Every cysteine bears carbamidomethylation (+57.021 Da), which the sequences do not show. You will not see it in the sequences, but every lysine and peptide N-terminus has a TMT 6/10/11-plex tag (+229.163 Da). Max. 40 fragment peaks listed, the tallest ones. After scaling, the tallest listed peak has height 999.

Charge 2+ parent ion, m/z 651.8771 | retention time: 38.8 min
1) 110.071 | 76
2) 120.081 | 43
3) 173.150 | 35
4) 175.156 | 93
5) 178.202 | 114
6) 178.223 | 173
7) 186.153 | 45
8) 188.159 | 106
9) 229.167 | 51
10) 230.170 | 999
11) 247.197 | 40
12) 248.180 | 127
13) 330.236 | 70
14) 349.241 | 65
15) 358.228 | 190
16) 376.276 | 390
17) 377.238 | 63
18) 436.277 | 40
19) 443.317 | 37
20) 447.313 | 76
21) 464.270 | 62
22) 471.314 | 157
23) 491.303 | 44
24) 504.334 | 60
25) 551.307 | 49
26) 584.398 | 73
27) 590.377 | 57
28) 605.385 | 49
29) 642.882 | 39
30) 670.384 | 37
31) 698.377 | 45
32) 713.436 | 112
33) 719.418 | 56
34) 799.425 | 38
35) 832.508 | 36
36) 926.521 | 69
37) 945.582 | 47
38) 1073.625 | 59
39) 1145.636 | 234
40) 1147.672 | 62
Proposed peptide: FSSFTQK (prob. 99%)
Calculated mass: 1301.7385 Da; Share of listed intensity explained: 49%; Protein match: Cytochrome c oxidase subunit 7A2-like, mitochondrial (Cox7a2l, Q61387); Species: Mus musculus; Observed mass: 1301.740 Da; Order not fixed by the main ion series: none
Peak identities: {"120.081": "imm. F", "230.170": "intact tag", "349.241": "a1", "376.276": "y1", "377.238": "b1", "436.277": "a2", "464.270": "b2", "504.334": "y2", "551.307": "b3", "605.385": "y3", "642.882": "prec-H2O^2", "670.384": "a4", "698.377": "b4", "799.425": "b5", "926.521": "y6"}

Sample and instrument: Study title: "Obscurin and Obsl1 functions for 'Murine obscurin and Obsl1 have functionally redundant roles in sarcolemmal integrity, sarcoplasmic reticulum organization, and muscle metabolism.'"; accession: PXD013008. The sample was sourced from Mus musculus. Recorded for this sample: run type: fraction series; material: soleus muscle. Cleavage enzyme: trypsin. Acquired on LTQ Orbitrap Elite with HCD.